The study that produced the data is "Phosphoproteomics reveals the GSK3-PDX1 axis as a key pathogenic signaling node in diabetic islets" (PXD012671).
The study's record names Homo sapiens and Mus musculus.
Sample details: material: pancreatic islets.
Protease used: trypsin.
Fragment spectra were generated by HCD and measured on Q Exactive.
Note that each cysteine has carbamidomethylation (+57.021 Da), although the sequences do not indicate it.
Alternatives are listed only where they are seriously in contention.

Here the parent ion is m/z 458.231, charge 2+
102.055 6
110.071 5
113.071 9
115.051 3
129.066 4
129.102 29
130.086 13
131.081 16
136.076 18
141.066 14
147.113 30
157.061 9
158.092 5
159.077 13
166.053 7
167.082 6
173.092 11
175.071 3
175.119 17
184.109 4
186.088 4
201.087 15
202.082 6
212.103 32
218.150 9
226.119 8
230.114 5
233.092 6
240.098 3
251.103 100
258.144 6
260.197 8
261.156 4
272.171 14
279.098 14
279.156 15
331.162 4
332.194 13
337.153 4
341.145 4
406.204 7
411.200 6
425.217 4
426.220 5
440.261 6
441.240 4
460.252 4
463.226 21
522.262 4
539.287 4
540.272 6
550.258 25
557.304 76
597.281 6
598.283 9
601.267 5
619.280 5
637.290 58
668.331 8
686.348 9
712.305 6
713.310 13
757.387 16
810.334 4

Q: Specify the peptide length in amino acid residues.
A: Length: 9 residues.

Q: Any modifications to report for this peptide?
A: No reportable modification.

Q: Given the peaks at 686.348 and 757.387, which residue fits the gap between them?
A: Subtraction gives 71.039, which matches the residue mass of alanine (A) (71.037).

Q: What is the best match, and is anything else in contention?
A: GTAEPQGQK - near certain, 99%

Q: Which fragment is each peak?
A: y5 = 557.304, b3-H2O = 212.103, y1 = 147.113, y1-H2O = 129.102, y7 = 757.387, a2 = 131.081, y5^2 = 279.156, b2-H2O = 141.066, y3 = 332.194, y1-NH3 = 130.086, b2 = 159.077, y6 = 686.348, y6-H2O = 668.331, y2-NH3 = 258.144, imm E = 102.055, PQGQ internal = 411.200, b3 = 230.114, b4-H2O = 341.145, y4 = 460.252

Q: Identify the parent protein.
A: Phosphatidylserine lipase ABHD16A (ABHD16A, O95870, Homo sapiens), residues 272 to 280 (other genes whose proteins hold it: 1).

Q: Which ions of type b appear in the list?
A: b2 and b3.

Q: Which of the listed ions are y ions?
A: y1, y3, y4, y5, y6 and y7.

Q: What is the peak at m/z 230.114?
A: m/z 230.114 = b3; the first 3 residues (GTA), charge 1+.